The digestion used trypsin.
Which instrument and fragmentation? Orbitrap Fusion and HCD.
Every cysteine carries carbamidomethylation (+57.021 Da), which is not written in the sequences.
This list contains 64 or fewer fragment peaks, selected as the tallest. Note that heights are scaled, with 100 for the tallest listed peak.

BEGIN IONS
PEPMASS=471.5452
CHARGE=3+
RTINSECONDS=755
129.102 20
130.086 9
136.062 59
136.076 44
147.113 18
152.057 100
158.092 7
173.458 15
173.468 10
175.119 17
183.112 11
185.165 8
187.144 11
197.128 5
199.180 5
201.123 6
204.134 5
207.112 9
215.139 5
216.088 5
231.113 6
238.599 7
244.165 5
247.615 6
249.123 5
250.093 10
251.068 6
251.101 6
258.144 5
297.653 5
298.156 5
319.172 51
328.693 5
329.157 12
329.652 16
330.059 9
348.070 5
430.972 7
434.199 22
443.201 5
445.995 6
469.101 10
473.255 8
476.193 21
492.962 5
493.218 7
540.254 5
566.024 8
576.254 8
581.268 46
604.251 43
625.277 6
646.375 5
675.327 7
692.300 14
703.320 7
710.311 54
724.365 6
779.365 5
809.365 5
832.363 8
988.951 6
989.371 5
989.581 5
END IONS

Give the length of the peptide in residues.
12 amino acid residues.

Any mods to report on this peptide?
Yes. Modification list: oxidation on M4.

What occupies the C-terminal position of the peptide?
Arginine (R).

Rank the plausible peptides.
RGDM(ox)QVEFDGSR (confident)

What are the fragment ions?
175.119 = y1 | 319.172 = y3 | 434.199 = y4 | 581.268 = y5 | 710.311 = y6 | 329.157 = b3 | 476.193 = b4 | 238.599 = b4++ | 604.251 = b5 | 703.320 = b6 | 832.363 = b7 | 158.092 = y1-NH3 | 692.300 = y6-H2O | 540.254 = b5-CH4SO | 576.254 = a5 | 675.327 = a6

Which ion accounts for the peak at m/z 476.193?
That's b4 at m/z 476.193, in other words the first 4 residues (RGDM), charge 1+.